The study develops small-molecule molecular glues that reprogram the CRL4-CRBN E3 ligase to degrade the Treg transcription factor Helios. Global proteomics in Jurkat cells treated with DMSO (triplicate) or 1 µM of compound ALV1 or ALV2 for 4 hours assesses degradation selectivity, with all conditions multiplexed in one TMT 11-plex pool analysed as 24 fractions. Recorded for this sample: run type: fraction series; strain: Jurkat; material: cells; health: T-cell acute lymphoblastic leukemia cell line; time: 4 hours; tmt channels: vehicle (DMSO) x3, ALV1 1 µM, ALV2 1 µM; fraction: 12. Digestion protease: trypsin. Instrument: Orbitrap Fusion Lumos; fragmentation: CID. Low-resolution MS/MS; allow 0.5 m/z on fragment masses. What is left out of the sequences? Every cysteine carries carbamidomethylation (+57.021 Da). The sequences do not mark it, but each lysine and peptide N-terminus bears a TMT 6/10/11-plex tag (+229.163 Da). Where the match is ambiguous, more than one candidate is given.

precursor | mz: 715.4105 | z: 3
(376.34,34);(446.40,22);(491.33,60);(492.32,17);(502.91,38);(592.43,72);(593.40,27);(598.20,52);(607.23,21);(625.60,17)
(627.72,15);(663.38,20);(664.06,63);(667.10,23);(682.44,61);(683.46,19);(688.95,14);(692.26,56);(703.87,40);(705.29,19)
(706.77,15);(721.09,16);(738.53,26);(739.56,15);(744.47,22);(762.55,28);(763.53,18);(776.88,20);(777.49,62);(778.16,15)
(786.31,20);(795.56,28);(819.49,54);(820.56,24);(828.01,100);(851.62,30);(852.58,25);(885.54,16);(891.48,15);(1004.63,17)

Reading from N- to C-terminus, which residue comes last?
Lysine, K.

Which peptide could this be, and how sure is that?
PQVAIICGSGLGGLTDK (prob. 99%)

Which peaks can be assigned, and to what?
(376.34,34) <y1>;(446.40,22) <?>;(491.33,60) <y2>;(492.32,17) <y2 isotope>;(502.91,38) <?>;(592.43,72) <y3>;(593.40,27) <y3 isotope>;(598.20,52) <?>;(607.23,21) <b10++>;(625.60,17) <?>
(627.72,15) <?>;(663.38,20) <b11++>;(664.06,63) <?>;(667.10,23) <?>;(682.44,61) <?>;(683.46,19) <?>;(688.95,14) <?>;(692.26,56) <b12++>;(703.87,40) <y12++>;(705.29,19) <?>
(706.77,15) <?>;(721.09,16) <?>;(738.53,26) <b5>;(739.56,15) <b5 isotope>;(744.47,22) <y5-H2O>;(762.55,28) <y5>;(763.53,18) <y5 isotope>;(776.88,20) <b14++>;(777.49,62) <?>;(778.16,15) <?>
(786.31,20) <?>;(795.56,28) <?>;(819.49,54) <y6>;(820.56,24) <y6 isotope>;(828.01,100) <?>;(851.62,30) <b6>;(852.58,25) <?>;(885.54,16) <?>;(891.48,15) <?>;(1004.63,17) <?>

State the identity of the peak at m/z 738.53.
The ion b5 gives the peak at m/z 738.53; it corresponds to the first 5 residues (PQVAI), charge 1+.

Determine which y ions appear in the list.
y1, y2, y3, y5, y6 and y12.

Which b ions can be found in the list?
b5, b6, b10, b11, b12 and b14.